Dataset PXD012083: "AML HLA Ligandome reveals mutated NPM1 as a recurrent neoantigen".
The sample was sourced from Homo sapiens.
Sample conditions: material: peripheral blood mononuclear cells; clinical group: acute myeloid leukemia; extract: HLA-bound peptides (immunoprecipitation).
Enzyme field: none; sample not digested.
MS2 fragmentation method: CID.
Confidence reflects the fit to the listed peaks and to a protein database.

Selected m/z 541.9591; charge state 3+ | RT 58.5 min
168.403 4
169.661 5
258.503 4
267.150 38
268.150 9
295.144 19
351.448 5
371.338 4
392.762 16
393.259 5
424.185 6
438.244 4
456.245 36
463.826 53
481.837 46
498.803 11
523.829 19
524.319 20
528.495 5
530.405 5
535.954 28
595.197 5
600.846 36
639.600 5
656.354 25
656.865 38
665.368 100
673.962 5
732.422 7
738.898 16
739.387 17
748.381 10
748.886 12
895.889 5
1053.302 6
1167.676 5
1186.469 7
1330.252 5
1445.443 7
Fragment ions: 392.76 y6^2 | 498.80 y8^2 +PD | 600.85 y10^2 +GF | 665.37 y11^2 +E | 738.90 y12^2 +F | 295.14 b2 +FF | 424.19 b3 +E | 739.39 b12^2 | 656.35 y11-18^2 | 656.87 y11-17^2 | 267.15 a2 | 535.95 prec-18^3
Match: FFEGFPDKQPRKK (confidence 99%)
Modifications: none
Formula: C77H114N20O19
Monoisotopic mass: 1622.8569 Da
Error: -0.9 ppm
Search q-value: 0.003
Source protein: Protein S100-A4 (S100A4, P26447)
Organism: Homo sapiens
Measured neutral mass: 1622.855 Da